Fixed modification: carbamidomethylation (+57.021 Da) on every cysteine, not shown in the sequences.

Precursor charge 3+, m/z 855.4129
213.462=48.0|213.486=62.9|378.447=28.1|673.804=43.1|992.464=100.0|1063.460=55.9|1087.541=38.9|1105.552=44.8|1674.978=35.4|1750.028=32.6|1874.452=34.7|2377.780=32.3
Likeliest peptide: TTFFHHEYPWILSASDDQTIR - 0.60
Measured neutral mass: 2563.217 Da
Ion assignments: {"b10++": 673.80, "y9": 992.46, "b8": 1063.46, "y10-H2O": 1087.54, "y10": 1105.55}

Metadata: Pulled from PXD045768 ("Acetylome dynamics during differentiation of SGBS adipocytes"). Organism(s): Homo sapiens. Sample details: strain: SGBS; material: differentiating adipocytes (cells); treatment: adipogenic differentiation; extract: acetyl-lysine immunoaffinity enriched peptides. The digesting enzyme was trypsin. Measurements were performed with Q Exactive HF as the instrument.